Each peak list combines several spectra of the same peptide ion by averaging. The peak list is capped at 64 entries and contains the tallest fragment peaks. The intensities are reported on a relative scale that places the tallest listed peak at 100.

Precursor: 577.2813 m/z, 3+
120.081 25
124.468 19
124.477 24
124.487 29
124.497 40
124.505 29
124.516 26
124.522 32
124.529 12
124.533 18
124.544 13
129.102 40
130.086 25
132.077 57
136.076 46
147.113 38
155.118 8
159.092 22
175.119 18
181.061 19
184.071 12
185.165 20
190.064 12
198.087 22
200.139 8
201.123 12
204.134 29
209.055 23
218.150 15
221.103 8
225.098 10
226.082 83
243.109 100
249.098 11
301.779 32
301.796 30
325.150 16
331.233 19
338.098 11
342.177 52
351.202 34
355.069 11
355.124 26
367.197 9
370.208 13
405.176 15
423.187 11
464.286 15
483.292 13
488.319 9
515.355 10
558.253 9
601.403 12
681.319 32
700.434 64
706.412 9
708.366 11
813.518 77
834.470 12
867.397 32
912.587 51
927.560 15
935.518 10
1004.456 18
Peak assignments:
129.102,y1-H2O
130.086,y1-NH3
136.076,Y immonium
147.113,y1
159.092,W immonium
225.098,b2-H2O
226.082,b2-NH3
243.109,b2
355.124,b3-NH3
367.197,y3
558.253,y9-NH3 2+
681.319,y6
708.366,b6-H2O
867.397,y7
1004.456,y8
Call: QNELLQHWGEQGYK - fairly confident
Cleavages seen: 6 of 13
From protein: HTH-type transcriptional repressor BluR (bluR, P75989)
Species: Escherichia coli
Order taken from the database: Q1-N2, E3-Q6, G9-Q11, G12-Y13

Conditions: Origin (species): Escherichia coli. The technique used to fragment the peptides was HCD.